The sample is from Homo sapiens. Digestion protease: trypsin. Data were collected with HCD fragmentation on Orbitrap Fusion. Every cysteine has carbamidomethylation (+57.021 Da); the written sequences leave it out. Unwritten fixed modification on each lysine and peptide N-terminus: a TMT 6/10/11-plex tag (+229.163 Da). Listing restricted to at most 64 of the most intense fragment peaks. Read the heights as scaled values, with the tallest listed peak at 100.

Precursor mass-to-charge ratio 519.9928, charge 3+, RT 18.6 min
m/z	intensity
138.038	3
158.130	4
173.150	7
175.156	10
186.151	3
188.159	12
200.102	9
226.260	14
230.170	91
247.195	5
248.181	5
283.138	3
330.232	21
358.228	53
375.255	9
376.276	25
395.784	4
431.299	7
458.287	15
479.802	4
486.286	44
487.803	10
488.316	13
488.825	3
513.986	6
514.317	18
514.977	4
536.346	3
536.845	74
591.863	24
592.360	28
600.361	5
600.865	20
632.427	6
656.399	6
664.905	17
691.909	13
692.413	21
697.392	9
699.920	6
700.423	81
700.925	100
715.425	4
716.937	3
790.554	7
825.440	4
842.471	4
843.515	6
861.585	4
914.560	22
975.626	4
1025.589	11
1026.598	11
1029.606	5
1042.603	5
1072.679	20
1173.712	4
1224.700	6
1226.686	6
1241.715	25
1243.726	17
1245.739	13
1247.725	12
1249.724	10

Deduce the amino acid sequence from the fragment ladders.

At charge 3+, a precursor m/z of 519.9928 gives a neutral mass of 1556.957 Da.

Here is the y series, read from the C-terminus and starting from water plus a proton (19.018):
y1 376.276: +357.258 = K(+229.16)
y3 790.554: +414.278 = a gap, perhaps G + K(+229.16)
y4 861.585: +71.031 = A
y5 975.626: +114.041 = N
y6 1072.679: +97.053 = P
From the last y ion to the whole peptide (MH+): 485.28 = possibly Q + Q, after taking off the terminal +229.16

b fragments, read from the N-terminus, starting with one proton (1.007):
b1 358.228: +357.221 = Q with the terminal +229.16
b2 486.286: +128.058 = Q
b4 697.392: +211.106 = a gap, perhaps N + P
b? 825.440: +128.048 = a gap, perhaps Q, or A + G
The gap from the last b ion to the whole peptide (MH+, less water) is 714.51, which corresponds to possibly K(+229.16) + K(+229.16)

Across the two ladders, b 825.440 to the complement of y 790.554: 57.02 = G
Across the two ladders, b 825.440 to the complement of y 376.276: 357.26 = K(+229.16)

It matches QQPNAGKK, which is 1556.961 Da by calculation.

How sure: 0.99
Identified fragments:
m/z 230.170: intact tag
m/z 283.138: int. PNA
m/z 330.232: a1
m/z 358.228: b1
m/z 376.276: y1
m/z 395.784: y3^2+
m/z 431.299: y4^2+
m/z 458.287: a2
m/z 479.802: y5-17^2+
m/z 486.286: b2
m/z 488.316: y5^2+
m/z 513.986: prec-18^3+
m/z 514.317: prec-17^3+
m/z 536.845: y6^2+
m/z 591.863: b7^2+
m/z 592.360: y7-17^2+
m/z 600.361: int. NAGK
m/z 600.865: y7^2+
m/z 697.392: b4
m/z 790.554: y3
m/z 825.440: b6
m/z 861.585: y4
m/z 975.626: y5
m/z 1072.679: y6